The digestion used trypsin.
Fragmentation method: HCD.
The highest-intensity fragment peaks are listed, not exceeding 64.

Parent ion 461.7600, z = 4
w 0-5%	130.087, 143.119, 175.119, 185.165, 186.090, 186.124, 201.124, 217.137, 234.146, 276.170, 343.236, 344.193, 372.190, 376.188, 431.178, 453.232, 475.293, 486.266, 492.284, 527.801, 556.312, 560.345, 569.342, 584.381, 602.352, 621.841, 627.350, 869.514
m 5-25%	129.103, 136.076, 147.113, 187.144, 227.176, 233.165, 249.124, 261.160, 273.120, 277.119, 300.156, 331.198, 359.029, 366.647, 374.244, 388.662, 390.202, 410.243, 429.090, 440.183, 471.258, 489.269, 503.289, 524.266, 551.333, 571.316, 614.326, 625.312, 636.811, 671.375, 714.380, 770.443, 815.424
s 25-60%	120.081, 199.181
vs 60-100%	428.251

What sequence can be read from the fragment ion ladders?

Neutral mass 1843.011 Da (precursor m/z 461.7600, 4+).

Stepping through the y ions from the C-terminus, beginning from water plus a proton (19.018):
y1 147.113: +128.095 = K
y2 234.146: +87.033 = S
y3 331.198: +97.052 = P
y4 428.251: +97.053 = P
y6 671.375: +243.124 = a mass that would fit D + K, or R + S
y7 770.443: +99.068 = V
y8 869.514: +99.071 = V
Step from the final y ion to the whole peptide (MH+): 974.50 = an unread stretch

b series from the N-terminal end, starting value H+ (1.007):
b2 227.176: +226.169 = perhaps L/I + L/I
b3 374.244: +147.068 = F
b4 503.289: +129.045 = E
b5 602.352: +99.063 = V

Given the precursor mass, the b ion at 602.352 and the y ion at 869.514 break bonds that are 373.16 apart: an unread stretch

Combined: {226.169}FEV{373.16}VV{243.124}PPSK. These steps give only the mass of each gap.

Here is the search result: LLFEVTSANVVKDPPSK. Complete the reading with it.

Gap 226.169 -> LL (226.168)
Gap 373.16 -> TSAN (373.160)
Gap 243.124 -> KD (243.122)
Peptide mass: 1843.009 Da (calculated).

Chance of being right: 0.99
Marked peaks:
120.081 immonium F
129.103 y1-H2O
130.087 y1-NH3
147.113 y1
186.090 internal-AN
199.181 a2
201.124 internal-VT
227.176 b2
233.165 internal-LF-CO
234.146 y2
249.124 internal-FE-CO
261.160 internal-LF
273.120 internal-SAN
277.119 internal-FE
331.198 y3
372.190 internal-SANV
374.244 b3
376.188 internal-FEV
390.202 internal-LFE
410.243 y4-H2O
428.251 y4
475.293 a4
489.269 internal-LFEV
492.284 y9²⁺
503.289 b4
527.801 y10²⁺
571.316 y11²⁺
602.352 b5
621.841 y12²⁺
671.375 y6
770.443 y7
869.514 y8